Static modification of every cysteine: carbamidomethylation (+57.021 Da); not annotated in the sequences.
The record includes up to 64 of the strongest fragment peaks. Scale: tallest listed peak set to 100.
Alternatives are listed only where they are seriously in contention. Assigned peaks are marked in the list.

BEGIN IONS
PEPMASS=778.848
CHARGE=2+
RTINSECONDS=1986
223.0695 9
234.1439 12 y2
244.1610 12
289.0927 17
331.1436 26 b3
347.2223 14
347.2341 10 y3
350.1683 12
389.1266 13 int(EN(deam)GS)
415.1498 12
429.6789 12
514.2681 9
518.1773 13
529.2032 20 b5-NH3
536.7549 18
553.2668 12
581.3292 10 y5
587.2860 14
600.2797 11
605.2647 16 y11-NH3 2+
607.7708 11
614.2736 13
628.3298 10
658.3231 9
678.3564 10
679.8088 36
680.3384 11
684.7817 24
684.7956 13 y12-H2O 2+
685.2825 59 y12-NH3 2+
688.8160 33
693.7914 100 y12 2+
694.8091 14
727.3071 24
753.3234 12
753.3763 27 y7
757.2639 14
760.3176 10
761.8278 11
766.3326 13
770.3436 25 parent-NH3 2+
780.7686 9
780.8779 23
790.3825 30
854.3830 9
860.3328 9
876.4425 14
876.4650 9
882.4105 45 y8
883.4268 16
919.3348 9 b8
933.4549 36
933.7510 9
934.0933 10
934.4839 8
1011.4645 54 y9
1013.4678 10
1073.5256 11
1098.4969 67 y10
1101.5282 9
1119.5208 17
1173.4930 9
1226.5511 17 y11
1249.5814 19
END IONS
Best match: GICQSEEN(deam)GSFLSK [high]
PTMs: deamidation on N8
Formula: C64H101N17O26S
Theoretical neutral mass: 1555.6824 Da
Explained intensity: 44%
Cleavages seen: 10 of 13
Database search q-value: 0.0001
Measured neutral mass: 1555.681 Da
Order taken from the database: G1-I2, S10-F11, S13-K14

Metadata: The sample under study is from Homo sapiens. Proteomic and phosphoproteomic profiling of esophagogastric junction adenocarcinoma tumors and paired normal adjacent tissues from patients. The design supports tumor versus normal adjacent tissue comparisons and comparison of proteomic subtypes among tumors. Enzymatic digestion was performed using trypsin. The peptides were measured on autoflex.